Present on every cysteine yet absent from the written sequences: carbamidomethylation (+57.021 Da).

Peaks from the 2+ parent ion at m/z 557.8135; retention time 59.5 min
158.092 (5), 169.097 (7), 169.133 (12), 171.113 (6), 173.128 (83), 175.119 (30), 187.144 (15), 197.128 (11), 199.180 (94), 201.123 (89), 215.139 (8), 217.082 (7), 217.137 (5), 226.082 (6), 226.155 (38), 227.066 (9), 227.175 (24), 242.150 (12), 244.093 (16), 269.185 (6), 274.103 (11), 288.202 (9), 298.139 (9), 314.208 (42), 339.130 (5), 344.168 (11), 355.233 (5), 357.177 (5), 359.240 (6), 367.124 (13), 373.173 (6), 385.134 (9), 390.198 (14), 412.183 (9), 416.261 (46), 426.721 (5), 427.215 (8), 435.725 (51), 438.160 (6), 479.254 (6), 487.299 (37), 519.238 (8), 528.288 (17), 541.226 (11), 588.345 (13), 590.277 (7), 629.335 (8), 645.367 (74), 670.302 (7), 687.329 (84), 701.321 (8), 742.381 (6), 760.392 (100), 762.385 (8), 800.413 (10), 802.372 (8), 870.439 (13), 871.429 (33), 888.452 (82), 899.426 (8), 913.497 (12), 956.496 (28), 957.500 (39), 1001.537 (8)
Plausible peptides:
- LLQDGTAGALR	0.99
Modifications: none
Molecular formula: C47H83N15O16
Calculated monoisotopic mass: 1113.6142 Da
Mass error: -1.6 ppm
Bonds covered: 10 of 10
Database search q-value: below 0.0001
Source protein: Efflux ABC transporter, ATP-binding protein (SPO1511, Q5LTA3)
Position in protein: 212-222
Species: Ruegeria pomeroyi
Neutral mass: 1113.612 Da
Stretches of unproven order: none
Identified fragments:
mz,ion
158.092,y1-17
175.119,y1
199.180,a2
227.175,b2
242.150,int. LQ
244.093,int. QD
274.103,int. DGT
288.202,y2
355.233,b3
357.177,int. LQD
359.240,y3
416.261,y4
435.725,y9-18^2+
487.299,y5
588.345,y6
645.367,y7
742.381,y8-18
760.392,y8
870.439,y9-18
871.429,y9-17
888.452,y9
1001.537,y10

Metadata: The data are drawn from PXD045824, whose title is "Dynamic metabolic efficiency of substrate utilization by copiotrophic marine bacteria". Species in the dataset: Alteromonas macleodii and Ruegeria pomeroyi DSS-3. The protease used was trypsin. Acquisition instrument: Orbitrap Fusion.